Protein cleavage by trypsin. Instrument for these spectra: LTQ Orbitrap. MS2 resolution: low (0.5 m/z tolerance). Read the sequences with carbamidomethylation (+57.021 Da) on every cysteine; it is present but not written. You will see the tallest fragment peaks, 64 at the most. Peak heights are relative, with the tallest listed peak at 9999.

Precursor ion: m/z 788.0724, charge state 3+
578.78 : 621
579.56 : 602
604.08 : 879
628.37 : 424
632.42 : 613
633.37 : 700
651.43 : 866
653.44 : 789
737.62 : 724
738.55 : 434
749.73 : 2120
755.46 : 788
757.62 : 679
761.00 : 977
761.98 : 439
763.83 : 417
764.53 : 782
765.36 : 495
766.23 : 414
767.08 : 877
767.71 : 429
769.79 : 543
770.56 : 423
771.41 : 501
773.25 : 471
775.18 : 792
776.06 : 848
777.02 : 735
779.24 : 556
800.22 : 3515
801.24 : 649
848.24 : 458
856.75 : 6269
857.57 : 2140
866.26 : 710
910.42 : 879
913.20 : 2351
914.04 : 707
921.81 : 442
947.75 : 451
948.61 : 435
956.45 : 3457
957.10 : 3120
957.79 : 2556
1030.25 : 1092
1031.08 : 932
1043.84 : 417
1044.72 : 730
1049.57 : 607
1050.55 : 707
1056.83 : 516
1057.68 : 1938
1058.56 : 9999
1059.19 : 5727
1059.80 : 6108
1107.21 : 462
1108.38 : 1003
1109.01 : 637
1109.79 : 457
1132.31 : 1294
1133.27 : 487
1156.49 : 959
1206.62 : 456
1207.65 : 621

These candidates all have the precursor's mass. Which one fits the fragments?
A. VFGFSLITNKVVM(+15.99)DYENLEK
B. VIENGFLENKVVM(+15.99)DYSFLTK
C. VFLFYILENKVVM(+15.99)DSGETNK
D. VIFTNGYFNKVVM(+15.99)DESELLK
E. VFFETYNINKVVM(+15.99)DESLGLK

Answer: A

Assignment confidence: 0.99
Peak labels: y18++ = 1058.56, y14++ = 856.75, y13++ = 800.22, y16++ = 956.45, y15++ = 913.20, y12++ = 749.73, y8 = 1057.68, y19++ = 1132.31, y17++ = 1030.25, y9 = 1156.49, b11++ = 604.08, y7 = 910.42, b6 = 651.43, b12++ = 653.44, b7 = 764.53, b6-H2O = 633.37, y5 = 632.42, b7 isotope = 765.36, b11 = 1206.62, y10++ = 628.37